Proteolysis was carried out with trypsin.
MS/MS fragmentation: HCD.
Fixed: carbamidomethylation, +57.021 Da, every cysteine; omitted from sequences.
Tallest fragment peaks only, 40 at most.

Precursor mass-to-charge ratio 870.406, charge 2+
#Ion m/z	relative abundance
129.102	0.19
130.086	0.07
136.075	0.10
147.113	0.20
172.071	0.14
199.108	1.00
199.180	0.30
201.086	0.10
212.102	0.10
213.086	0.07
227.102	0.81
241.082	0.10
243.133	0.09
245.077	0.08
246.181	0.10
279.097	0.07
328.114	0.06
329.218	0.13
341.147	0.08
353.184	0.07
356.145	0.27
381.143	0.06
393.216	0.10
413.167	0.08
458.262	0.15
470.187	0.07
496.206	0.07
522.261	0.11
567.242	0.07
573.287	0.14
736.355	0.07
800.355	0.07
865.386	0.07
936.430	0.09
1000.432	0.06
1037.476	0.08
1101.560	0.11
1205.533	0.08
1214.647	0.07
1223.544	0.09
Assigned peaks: y1 (147.113); y2 (246.181); y3 (393.216); y4 (522.261); y6 (800.355); y8 (1000.432); y1-H2O (129.102); y1-NH3 (130.086); y3-CH4SO (329.218); y4-CH4SO (458.262); y5-CH4SO (573.287); y6-CH4SO (736.355); y8-CH4SO (936.430); y9-CH4SO (1037.476); y11-CH4SO (1223.544); a2 (199.180); immonium Y (136.075)
Likeliest peptide: LLPEEGTAEYDEM(+15.99)VK
Reliability: 0.90
Elemental formula: C75H118N16O29S | Bonds covered: 6 of 14